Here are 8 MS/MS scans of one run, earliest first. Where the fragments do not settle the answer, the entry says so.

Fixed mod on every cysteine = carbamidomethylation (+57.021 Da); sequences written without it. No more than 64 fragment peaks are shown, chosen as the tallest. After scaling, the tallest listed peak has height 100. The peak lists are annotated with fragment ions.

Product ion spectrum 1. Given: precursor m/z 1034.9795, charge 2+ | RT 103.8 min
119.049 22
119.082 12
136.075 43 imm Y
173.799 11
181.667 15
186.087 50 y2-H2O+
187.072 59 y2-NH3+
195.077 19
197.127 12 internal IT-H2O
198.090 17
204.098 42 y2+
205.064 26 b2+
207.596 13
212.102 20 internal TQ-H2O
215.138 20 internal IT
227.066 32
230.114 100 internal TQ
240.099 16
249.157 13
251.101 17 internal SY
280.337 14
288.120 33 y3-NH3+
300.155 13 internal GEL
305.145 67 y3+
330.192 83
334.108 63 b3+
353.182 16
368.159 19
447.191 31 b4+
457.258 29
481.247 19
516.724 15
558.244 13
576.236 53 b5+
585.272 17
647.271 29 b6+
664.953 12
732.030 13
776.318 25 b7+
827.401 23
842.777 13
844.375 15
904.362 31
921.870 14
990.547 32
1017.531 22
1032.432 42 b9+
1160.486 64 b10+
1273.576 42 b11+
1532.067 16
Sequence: M(+15.99)GELEAEQQQLQSYITQG
Match probability: 99%

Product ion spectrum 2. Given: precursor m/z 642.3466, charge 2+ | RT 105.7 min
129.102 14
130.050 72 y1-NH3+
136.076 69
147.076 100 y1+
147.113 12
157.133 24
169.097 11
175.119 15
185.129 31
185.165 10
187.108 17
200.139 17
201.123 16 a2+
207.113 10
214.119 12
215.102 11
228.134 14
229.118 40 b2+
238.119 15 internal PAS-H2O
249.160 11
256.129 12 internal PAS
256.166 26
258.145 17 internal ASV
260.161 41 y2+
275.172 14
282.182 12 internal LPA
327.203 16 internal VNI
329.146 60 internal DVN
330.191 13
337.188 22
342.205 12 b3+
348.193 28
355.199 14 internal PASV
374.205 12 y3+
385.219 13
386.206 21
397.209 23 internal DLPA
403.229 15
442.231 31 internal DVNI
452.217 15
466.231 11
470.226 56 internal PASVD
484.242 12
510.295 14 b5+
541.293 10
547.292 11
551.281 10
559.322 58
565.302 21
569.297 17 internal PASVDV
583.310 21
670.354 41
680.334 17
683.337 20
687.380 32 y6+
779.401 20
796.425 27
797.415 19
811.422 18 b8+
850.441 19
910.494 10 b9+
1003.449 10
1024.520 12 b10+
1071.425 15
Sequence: IDLPASVDVNIQ
Match probability: 99%

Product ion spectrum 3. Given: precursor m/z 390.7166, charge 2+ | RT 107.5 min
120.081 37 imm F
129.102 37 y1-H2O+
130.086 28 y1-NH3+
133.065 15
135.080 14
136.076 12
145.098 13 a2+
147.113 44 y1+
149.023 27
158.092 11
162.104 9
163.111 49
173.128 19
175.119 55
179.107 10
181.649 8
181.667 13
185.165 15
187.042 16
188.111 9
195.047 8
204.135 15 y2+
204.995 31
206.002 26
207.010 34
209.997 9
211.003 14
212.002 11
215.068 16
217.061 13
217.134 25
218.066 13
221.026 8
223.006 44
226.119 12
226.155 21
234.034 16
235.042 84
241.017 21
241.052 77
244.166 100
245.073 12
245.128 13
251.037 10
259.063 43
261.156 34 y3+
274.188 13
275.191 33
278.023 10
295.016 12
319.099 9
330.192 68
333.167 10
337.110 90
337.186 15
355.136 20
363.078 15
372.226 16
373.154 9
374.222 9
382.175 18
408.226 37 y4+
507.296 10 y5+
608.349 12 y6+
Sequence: ATTVFGGK
Match probability: 90%

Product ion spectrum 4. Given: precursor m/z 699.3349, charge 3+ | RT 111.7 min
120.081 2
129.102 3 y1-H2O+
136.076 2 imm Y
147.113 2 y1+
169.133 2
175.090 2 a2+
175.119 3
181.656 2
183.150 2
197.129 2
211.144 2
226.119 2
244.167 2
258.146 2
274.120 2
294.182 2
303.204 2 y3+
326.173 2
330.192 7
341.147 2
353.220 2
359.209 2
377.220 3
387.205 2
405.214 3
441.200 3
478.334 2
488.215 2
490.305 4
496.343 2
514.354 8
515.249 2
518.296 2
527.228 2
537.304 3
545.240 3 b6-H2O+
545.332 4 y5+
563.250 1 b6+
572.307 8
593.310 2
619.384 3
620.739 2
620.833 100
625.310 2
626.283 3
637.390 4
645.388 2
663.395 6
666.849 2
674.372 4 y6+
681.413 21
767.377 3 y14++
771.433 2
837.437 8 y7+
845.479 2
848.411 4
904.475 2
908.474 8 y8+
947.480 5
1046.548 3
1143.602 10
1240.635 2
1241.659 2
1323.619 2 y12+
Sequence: MASTATPIDDGQAYELEGVK
Match probability: 90%

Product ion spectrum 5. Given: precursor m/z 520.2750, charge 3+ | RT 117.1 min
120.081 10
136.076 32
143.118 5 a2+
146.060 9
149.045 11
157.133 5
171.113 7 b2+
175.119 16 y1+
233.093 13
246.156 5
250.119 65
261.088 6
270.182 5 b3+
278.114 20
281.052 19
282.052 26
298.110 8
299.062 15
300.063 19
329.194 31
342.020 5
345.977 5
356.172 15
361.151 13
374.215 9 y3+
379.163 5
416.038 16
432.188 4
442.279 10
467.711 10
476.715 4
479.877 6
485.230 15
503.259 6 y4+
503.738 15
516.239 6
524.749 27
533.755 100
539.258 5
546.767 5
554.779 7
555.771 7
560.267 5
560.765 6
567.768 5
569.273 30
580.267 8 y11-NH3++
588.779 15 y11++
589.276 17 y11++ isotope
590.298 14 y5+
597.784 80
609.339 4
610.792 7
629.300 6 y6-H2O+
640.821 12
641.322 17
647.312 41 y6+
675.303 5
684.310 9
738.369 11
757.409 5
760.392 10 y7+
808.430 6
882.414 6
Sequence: VAVLAESELGSEAQR
Match probability: 90%

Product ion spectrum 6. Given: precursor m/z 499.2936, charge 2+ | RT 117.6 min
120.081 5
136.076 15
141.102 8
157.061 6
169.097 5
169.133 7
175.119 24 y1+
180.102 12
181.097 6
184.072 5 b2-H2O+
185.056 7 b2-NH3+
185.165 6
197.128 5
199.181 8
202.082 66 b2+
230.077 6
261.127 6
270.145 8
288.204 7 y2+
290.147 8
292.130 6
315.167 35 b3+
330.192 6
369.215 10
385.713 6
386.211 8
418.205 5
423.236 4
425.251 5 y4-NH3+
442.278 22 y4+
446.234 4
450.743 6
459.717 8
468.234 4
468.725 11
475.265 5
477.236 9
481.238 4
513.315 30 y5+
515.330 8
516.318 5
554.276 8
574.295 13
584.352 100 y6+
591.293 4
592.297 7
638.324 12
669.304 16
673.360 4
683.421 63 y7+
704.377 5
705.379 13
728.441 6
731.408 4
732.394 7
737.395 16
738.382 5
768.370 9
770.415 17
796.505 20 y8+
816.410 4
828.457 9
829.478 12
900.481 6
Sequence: SNLVAAGPIR
Match probability: 65%
Not ruled out: SNLVAAGPLR, 30%
Likely interfering peptide: NDVDMFTR (2+, m/z 499.22): b2+ 230.077 | y3+ 423.236 | y4+ 554.276 | y5+ 669.304 | y6+ 768.370

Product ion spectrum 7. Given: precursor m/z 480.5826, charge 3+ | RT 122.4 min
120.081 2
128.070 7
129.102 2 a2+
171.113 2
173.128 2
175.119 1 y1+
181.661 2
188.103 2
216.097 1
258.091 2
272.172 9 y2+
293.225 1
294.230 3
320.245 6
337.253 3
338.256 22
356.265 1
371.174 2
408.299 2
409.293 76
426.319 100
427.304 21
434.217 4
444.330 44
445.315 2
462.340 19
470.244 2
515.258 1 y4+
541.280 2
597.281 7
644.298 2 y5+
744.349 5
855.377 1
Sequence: GVPCLVAVEQDPR
Match probability: 90%

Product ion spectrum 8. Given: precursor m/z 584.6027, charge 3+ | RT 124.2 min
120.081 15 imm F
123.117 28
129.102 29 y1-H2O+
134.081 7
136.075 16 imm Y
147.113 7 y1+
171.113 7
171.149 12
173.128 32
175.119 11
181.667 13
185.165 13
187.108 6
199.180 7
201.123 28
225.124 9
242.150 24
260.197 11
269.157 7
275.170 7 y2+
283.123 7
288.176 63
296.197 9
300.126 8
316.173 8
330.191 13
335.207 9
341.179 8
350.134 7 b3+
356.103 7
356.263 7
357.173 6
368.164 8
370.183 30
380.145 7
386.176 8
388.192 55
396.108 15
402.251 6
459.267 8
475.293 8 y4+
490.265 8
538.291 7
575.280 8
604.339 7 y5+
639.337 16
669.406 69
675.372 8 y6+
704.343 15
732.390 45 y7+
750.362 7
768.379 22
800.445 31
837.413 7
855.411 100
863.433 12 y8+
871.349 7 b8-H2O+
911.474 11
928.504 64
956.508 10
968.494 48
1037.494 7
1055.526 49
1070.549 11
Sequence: YGEYFTGAMGAESIQK
Match probability: 90%
Likely interfering peptide: LSISETYDLK (2+, m/z 584.81): b2+ 201.123 | y2+ 260.197 | y4+ 538.291 | y5+ 639.337 | y6+ 768.379 | y7+ 855.411 | y8+ 968.494 | y9+ 1055.526

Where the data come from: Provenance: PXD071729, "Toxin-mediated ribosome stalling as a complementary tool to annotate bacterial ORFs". The biological source of the sample is Mycobacterium tuberculosis H37Rv. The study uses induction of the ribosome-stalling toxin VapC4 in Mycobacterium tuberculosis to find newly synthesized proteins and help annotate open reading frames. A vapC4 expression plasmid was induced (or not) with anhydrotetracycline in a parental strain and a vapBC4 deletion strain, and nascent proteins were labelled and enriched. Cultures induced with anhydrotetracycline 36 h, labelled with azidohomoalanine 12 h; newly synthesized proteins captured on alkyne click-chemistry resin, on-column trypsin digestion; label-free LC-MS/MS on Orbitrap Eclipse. Proteins were digested with trypsin. Note that the instrument was Orbitrap Eclipse.